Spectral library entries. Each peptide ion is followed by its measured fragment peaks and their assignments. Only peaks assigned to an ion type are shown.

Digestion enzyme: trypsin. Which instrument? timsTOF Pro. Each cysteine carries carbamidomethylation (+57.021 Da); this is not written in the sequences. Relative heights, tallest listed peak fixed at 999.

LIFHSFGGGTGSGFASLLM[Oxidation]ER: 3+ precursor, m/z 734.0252
{1218.58, 98} b13; {1040.51, 205} y9 M+1; {1039.51, 171} y9; {1017.52, 224} b10; {982.49, 182} y8; {835.43, 778} y7;
{802.42, 111} b7; {764.39, 999} y6; {745.40, 69} b6; {719.34, 92} y15-H2O++; {709.84, 79} b15-H2O++; {677.36, 250} y5;
{674.33, 101} b14-H2O++; {601.29, 106} b13-H2O++ M+1; {600.79, 104} b13-H2O++; {583.28, 98} y11-H2O++; {564.27, 508} y4; {528.76, 67} b11-H2O++;
{511.29, 85} b4; {500.25, 70} b10-H2O++; {451.19, 218} y3; {418.22, 112} y7++
Probability: 99%

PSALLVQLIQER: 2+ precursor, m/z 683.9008
{1269.74, 92} y11; {998.59, 911} y8; {885.51, 999} y7; {786.44, 748} y6; {658.38, 462} y5; {641.36, 116} y5-NH3;
{581.36, 315} b6; {482.30, 327} b5; {454.29, 127} a5; {432.21, 136} y3; {369.20, 454} b4; {341.22, 182} a4
Probability: 99%

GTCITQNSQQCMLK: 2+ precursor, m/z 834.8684
{1237.56, 894} y10; {1136.51, 765} y9; {1008.45, 999} y8; {894.42, 248} y7; {877.40, 294} y7-NH3; {862.35, 377} b8;
{826.36, 362} parent-NH3++; {825.87, 291} parent-H2O++; {807.37, 675} y6; {755.84, 458} y12++; {679.31, 320} y5; {667.30, 234} y11-NH3++;
{661.29, 280} b6; {619.28, 243} y10++; {551.27, 212} y4; {533.23, 469} b5; {432.19, 587} b4; {391.23, 261} y3;
{319.11, 351} b3
Probability: 99%